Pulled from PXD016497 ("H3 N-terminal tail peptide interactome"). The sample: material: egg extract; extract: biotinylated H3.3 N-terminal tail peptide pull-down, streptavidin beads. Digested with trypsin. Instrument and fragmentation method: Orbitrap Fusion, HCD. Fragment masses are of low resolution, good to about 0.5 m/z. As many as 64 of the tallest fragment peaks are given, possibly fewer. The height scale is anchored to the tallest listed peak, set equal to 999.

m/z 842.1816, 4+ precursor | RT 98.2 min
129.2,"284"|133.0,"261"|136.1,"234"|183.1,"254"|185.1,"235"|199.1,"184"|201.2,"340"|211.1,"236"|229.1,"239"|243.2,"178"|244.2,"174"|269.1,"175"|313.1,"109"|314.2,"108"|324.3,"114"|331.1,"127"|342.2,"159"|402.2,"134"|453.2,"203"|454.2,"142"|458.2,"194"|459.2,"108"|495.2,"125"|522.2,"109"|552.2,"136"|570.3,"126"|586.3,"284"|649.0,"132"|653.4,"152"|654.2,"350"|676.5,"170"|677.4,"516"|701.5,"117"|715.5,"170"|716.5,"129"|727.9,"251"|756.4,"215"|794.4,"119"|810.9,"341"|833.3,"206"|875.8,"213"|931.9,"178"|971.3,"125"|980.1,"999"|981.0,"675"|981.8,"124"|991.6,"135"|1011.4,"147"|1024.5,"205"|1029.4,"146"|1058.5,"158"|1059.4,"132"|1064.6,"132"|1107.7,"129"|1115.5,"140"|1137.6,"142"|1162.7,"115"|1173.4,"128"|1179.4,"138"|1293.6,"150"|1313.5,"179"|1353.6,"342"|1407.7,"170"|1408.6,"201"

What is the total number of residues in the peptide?
31 amino acid residues.

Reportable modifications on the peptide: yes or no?
No reportable modification.

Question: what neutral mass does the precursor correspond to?
That works out to 3364.697 Da: (m/z − 1.00728) × 4.

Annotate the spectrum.
y3 = 458.2 | y4 = 586.3 | y5 = 701.5 | y8 = 1064.6 | y9 = 1179.4 | y15(2+) = 931.9 | y19(2+) = 1115.5 | b3 = 243.2 | b4 = 342.2 | b5(2+) = 229.1 | b6 = 570.3 | b8 = 756.4 | b11 = 1024.5 | b12 = 1137.6 | b6-H2O = 552.2 | y16(2+) or b20(2+) = 980.1 | y11 or b15 = 1407.7

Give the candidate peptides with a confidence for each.
GKGVDLDAPGNINGVPLLEVDLDSFEDKPWR
Match probability: 0.99

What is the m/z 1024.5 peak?
Assignment for m/z 1024.5: b11, i.e. the first 11 residues (GKGVDLDAPGN), charge 1+.

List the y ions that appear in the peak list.
y3, y4, y5, y8, y9, y15 and y19.

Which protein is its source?
Pre-mRNA 3'-end-processing factor FIP1 (fip1l1.S, A0A8J1LRH3), residues 158 to 188; number of other genes with the same peptide: 2.

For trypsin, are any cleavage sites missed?
1 skipped, after K2.